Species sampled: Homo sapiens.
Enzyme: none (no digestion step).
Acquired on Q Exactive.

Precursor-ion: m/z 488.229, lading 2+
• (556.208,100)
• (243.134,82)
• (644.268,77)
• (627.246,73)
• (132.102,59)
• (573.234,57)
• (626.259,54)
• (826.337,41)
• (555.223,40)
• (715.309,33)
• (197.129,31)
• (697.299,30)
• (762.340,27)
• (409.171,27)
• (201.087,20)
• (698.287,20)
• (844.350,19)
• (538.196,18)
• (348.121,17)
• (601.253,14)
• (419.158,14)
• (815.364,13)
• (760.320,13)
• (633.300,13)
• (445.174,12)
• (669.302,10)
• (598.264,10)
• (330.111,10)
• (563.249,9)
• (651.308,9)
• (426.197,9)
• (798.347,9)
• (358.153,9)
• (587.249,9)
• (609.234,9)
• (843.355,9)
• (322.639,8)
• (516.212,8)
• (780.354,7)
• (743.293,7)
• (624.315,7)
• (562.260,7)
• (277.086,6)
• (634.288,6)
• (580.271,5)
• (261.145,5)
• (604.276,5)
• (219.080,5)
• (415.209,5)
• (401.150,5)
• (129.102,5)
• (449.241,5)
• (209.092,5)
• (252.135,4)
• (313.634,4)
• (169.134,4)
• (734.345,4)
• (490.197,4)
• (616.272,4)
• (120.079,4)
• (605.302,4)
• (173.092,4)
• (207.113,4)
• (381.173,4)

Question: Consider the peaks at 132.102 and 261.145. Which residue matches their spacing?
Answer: The separation is 129.043, consistent with glutamate (E) at residue mass 129.043.

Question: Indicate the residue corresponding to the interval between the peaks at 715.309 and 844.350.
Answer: The residue mass of glutamate (E) is 129.043, which matches the gap of 129.041.

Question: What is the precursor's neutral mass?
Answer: Using (m/z − 1.00728) × 2, the mass is 974.443 Da.

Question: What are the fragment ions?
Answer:
132.102: y1
261.145: y2
426.197: b4
573.234: b5
644.268: b6
715.309: b7
844.350: b8
243.134: y2-H2O
209.092: b2-NH3
409.171: b4-NH3
555.223: b5-H2O
556.208: b5-NH3
580.271: b6-CH4SO
626.259: b6-H2O
627.246: b6-NH3
651.308: b7-CH4SO
697.299: b7-H2O
698.287: b7-NH3
780.354: b8-CH4SO
826.337: b8-H2O
616.272: a6
173.092: int(AE-CO)
201.087: int(AE)
219.080: int(M(+15.99)A)
277.086: int(EM(+15.99))
330.111: int(AEM(+15.99)-H2O)
348.121: int(AEM(+15.99))
419.158: int(AEM(+15.99)A)
445.174: int(PAEM(+15.99))
516.212: int(PAEM(+15.99)A)
587.249: int(PAEM(+15.99)AA)

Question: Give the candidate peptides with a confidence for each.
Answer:
  QPAEM(+15.99)AAEL	99%

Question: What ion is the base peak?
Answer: m/z: 556.208 | Ion: b5-NH3 | Description: the first 5 residues (QPAEM), charge 1+ after loss of ammonia

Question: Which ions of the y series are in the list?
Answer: y1 and y2.

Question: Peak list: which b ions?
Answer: b4, b5, b6, b7 and b8.

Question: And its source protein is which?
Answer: Pleckstrin homology domain-containing family J member 1 (PLEKHJ1, Q9NW61), residues 14 to 22.